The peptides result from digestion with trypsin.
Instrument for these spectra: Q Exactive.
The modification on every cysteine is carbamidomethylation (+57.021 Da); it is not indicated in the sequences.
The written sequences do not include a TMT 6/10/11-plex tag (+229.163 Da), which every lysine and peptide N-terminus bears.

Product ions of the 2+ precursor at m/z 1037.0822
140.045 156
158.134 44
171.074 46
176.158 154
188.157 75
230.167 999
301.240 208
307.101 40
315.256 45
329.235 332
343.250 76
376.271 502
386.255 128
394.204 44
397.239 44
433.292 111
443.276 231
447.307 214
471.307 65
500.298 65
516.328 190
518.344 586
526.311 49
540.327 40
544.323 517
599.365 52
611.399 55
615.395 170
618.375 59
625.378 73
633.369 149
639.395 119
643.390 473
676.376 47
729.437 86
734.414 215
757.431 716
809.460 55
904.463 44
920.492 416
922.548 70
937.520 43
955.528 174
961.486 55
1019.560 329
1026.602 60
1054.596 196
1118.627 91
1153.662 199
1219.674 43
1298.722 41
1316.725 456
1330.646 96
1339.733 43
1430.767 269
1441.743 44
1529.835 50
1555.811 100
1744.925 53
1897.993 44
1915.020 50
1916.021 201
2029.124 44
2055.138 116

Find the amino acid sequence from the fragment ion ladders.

Since the precursor at m/z 1037.0822 has charge 2+, its neutral mass is 2072.150 Da.

Series: y; read from: C-terminus; start: water plus a proton (19.018):
y1 376.271: +357.253 = K(+229.16)
y2 447.307: +71.036 = A
y3 518.344: +71.037 = A
y4 633.369: +115.025 = D
y5 734.414: +101.045 = T
y6 920.492: +186.078 = W
y7 1019.560: +99.068 = V
y8 1118.627: +99.067 = V
y9 1219.674: +101.047 = T
y10 1316.725: +97.051 = P
y11 1430.767: +114.042 = N
y12 1529.835: +99.068 = V
y14 1744.925: +215.090 = tentatively N + T, or Q + S, order unknown
Last y -> MH+ (whole peptide): 328.23 = V with the terminal +229.16

b fragments, read from the N-terminus, starting with one proton (1.007):
b1 329.235: +328.228 = V with the terminal +229.16
b2 443.276: +114.041 = N
b3 544.323: +101.047 = T
b4 643.390: +99.067 = V
b5 757.431: +114.041 = N
b7 955.528: +198.097 = tentatively P + T, order unknown
b8 1054.596: +99.068 = V
b9 1153.662: +99.066 = V
b10 1339.733: +186.071 = W
b12 1555.811: +216.078 = tentatively D + T, or E + S, order unknown
Final b -> MH+ less water: 499.34 = a stretch that the mass alone does not identify

Sequence matched: VNTVNPTVVWTDAAK (theoretical mass 2072.167 Da).

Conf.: almost certain
Annotation: 376.271: y1 +K, 447.307: y2 +A, 518.344: y3 +A, 633.369: y4 +D, 734.414: y5 +T, 920.492: y6 +W, 1019.560: y7 +V, 1118.627: y8 +V, 1219.674: y9 +T, 1316.725: y10 +P, 1430.767: y11 +N, 1529.835: y12 +V, 1744.925: y14 +NT, 329.235: b1 +V, 443.276: b2 +N, 544.323: b3 +T, 643.390: b4 +V, 757.431: b5 +N, 955.528: b7 +PT, 1054.596: b8 +V, 1153.662: b9 +V, 1339.733: b10 +W, 1555.811: b12 +TD, 1298.722: y10-H2O, 526.311: b3-H2O, 625.378: b4-H2O, 937.520: b7-H2O, 301.240: a1, 516.328: a3, 615.395: a4, 729.437: a5, 1026.602: a8, 397.239: internal PTVV, 230.167: cleaved tag